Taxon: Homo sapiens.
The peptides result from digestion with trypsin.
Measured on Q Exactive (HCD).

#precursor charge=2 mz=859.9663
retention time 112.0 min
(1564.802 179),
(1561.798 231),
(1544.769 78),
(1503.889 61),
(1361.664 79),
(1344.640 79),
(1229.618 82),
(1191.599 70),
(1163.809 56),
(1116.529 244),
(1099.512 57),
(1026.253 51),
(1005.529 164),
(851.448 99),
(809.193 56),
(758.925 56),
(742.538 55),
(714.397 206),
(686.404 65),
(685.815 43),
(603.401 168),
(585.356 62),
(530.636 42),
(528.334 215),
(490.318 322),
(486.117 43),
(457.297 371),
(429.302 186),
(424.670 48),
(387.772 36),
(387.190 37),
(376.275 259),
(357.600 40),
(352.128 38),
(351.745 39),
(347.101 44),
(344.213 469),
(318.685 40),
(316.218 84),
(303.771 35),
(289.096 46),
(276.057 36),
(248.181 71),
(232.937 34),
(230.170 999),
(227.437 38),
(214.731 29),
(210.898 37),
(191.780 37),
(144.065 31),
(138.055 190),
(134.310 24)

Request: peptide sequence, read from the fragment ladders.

The precursor appears at m/z 859.9663 with charge 2+; its neutral mass is 1717.918 Da.

y ions, from the C-terminus, starting at water plus a proton (19.018):
y1 376.275: +357.257 = K(+229.16)
y2 490.318: +114.043 = N
y3 603.401: +113.083 = L/I
y ion 1005.529: +402.128 = a gap of unknown composition
y ion 1191.599: +186.070 = a gap that could be W, or A + D, or E + G
Difference between MH+ and the last y ion: 527.33 = a gap of unknown composition

In the b series, reading runs from the N-terminus and begins at a proton (1.007):
b1 344.213: +343.206 = N with the terminal +229.16
b2 457.297: +113.084 = L/I
b3 528.334: +71.037 = A
b4 585.356: +57.022 = G
b5 714.397: +129.041 = E
b ion 1116.529: +402.132 = a gap of unknown composition
b ion 1229.618: +113.089 = L/I
From the end of the b ladder to the whole peptide (MH+, less water): 471.30 = a gap that could be K(+229.16) + N

Putting the steps together: [TMT6plex]-NLAGE{402.132}LNK[TMT6plex]. This is not a full sequence. Any L could be I.

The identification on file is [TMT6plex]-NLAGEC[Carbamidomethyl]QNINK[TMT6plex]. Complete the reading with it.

- C[Carbamidomethyl]QN: calculated 402.132, observed 402.132
Whole peptide: calculated 1717.919 Da, measured 1717.918.

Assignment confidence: 99%
What each peak is: 230.170: intact tag, 289.096: int. C[Carbamidomethyl]Q, 316.218: a1, 344.213: b1, 347.101: int. GEC[Carbamidomethyl], 376.275: y1, 429.302: a2, 457.297: b2, 490.318: y2, 528.334: b3, 585.356: b4, 603.401: y3, 686.404: a5, 714.397: b5, 851.448: precursor-17^2+, 1005.529: y6, 1099.512: b8-17, 1116.529: b8, 1191.599: y8, 1229.618: b9